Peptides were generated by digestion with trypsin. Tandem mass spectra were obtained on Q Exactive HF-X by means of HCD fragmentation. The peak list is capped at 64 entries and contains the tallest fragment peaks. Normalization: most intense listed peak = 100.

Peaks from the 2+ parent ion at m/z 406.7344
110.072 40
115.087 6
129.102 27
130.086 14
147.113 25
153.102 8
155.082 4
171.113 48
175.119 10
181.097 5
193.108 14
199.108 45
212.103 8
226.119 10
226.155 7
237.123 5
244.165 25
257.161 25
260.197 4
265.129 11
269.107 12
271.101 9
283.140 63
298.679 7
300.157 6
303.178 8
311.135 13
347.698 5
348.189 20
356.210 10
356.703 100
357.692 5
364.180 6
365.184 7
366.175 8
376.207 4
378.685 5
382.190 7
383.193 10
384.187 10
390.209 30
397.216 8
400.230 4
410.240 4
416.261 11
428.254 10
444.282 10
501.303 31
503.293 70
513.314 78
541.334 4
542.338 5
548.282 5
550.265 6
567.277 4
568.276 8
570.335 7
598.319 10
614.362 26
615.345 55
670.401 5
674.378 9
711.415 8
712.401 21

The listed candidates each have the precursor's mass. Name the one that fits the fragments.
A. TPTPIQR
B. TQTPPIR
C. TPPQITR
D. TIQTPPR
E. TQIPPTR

Option: A; peptide: TPTPIQR. The b and y ion matches total 10 for A, 3 for B, 5 for C, 4 for D and 3 for E.

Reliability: 99%
Ions assigned:
171.113 a(2)
175.119 y(1)
181.097 b(2)-H2O
199.108 b(2)
257.161 y(4)++
298.679 y(5)-H2O++
300.157 b(3)
303.178 y(2)
347.698 y(6)-NH3++
356.210 y(6)++
416.261 y(3)
513.314 y(4)
614.362 y(5)
711.415 y(6)
Likely interfering peptide: TPNGPSIK (2+), giving y(1) 147.113, y(2) 260.197, y(4) 444.282, y(5) 501.303, y(6) 615.345, y(7) 712.401